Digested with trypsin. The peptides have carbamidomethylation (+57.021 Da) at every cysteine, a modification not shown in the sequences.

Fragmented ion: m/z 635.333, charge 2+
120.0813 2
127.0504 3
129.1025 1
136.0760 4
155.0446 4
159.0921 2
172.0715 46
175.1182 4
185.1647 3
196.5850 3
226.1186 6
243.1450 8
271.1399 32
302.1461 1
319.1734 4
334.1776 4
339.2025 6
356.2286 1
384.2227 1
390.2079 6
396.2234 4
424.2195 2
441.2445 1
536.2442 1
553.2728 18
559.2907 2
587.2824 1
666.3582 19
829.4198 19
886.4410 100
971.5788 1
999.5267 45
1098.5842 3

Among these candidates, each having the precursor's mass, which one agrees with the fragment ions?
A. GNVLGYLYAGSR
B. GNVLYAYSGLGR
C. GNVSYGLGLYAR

The answer is GNVLGYLYAGSR, option A.

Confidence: confident
Fragment ions: [(175.12, "y1"), (319.17, "y3"), (390.21, "y4"), (553.27, "y5"), (666.36, "y6"), (829.42, "y7"), (886.44, "y8"), (999.53, "y9"), (1098.58, "y10"), (172.07, "b2"), (271.14, "b3"), (384.22, "b4"), (441.24, "b5"), (302.15, "y3-NH3"), (536.24, "y5-NH3"), (155.04, "b2-NH3"), (424.22, "b5-NH3"), (587.28, "b6-NH3"), (243.15, "a3"), (356.23, "a4"), (334.18, "internal-LGY"), (136.08, "immonium Y")]